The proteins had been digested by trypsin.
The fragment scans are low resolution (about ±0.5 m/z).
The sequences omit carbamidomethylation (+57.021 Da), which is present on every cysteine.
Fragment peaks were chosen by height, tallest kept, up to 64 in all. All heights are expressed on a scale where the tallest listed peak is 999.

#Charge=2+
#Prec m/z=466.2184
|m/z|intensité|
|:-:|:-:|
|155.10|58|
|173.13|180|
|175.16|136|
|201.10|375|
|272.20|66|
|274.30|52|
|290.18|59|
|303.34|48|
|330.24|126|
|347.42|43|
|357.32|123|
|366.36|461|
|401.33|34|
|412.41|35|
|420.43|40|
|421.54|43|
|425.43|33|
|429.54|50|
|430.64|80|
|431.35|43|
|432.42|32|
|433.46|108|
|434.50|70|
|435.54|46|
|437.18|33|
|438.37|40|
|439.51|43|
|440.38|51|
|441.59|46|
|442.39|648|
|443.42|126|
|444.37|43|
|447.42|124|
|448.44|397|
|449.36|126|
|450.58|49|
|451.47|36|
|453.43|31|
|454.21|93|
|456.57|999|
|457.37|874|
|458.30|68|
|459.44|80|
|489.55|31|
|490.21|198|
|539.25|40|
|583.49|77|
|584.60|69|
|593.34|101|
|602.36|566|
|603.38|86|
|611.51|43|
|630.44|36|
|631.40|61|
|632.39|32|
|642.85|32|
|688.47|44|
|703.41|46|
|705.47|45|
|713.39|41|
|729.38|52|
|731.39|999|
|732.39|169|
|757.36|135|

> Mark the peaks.
175.16 [y1]; 274.30 [y2]; 442.39 [y4]; 602.36 [y5]; 731.39 [y6]; 366.36 [y6(2+)]; 201.10 [b2]; 330.24 [b3]; 490.21 [b4]; 757.36 [b7]; 713.39 [y6-H2O]; 357.32 [y6-H2O(2+)]; 173.13 [a2]; 729.38 [a7]; 443.42 [y4 iso1]; 603.38 [y5 iso1]; 732.39 [y6 iso1]

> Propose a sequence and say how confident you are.
1. AEECPAVR	0.99

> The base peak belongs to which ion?
The annotation at m/z 731.39 is y6, which stands for the last 6 residues (ECPAVR), charge 1+.

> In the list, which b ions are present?
b2, b3, b4 and b7.

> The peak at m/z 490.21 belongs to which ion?
m/z 490.21 is assigned as b4, that is, the first 4 residues (AEEC), charge 1+.